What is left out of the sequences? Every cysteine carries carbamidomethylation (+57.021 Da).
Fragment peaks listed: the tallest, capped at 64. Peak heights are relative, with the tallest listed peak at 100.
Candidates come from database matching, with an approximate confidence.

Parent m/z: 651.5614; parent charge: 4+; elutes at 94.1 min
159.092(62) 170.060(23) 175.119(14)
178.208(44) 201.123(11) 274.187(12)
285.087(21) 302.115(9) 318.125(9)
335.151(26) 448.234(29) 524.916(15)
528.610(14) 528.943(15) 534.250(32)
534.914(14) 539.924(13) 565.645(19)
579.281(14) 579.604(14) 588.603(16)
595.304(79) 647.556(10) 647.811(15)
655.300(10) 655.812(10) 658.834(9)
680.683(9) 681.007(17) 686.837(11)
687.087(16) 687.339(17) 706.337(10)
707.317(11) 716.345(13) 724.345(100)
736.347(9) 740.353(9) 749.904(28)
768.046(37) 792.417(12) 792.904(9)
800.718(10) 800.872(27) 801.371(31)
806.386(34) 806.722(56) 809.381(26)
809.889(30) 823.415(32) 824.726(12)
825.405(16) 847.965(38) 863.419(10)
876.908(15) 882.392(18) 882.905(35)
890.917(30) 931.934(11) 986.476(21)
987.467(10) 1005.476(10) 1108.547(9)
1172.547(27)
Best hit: WDFDNRPHILHGEYVEFICR
Conf.: high
Calculated monoisotopic mass: 2602.2176 Da
Error: -0.4 ppm
Explained intensity: 57%
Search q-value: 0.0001
Protein: Coagulation factor XIII B chain (F13B, F6XAB8)
Taxon: Macaca mulatta
Observed mass: 2602.216 Da
Ion assignments:
ion	m/z
immonium W	159.092
y1	175.119
b2	302.115
y2-NH3	318.125
y2	335.151
y3	448.234
b13^3	539.924
y4	595.304
y10^2	655.300
y16^3	680.683
y5-H2O	706.337
y5-NH3	707.317
b11^2	716.345
y5	724.345
b12-NH3^2	736.347
y18^3	768.046
b13-NH3^2	800.872
b13-NH3^2 iso1	801.371
y19^3	806.386
y19^3 iso1	806.722
b13^2	809.381
b13^2 iso1	809.889
y6	823.415
b14-NH3^2	882.392
b14^2	890.917
b15-NH3^2	931.934
y7	986.476
y9	1172.547

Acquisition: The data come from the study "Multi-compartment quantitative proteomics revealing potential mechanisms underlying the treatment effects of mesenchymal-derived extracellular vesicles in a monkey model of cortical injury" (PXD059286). The sample comes from Macaca mulatta. Conditions of this sample: material: depleted plasma; health: cortical injury of primary motor cortex; time: 14 days after injury (before second infusion). Enzymatic digestion was performed using trypsin. Data were collected with HCD fragmentation on Orbitrap Fusion Lumos.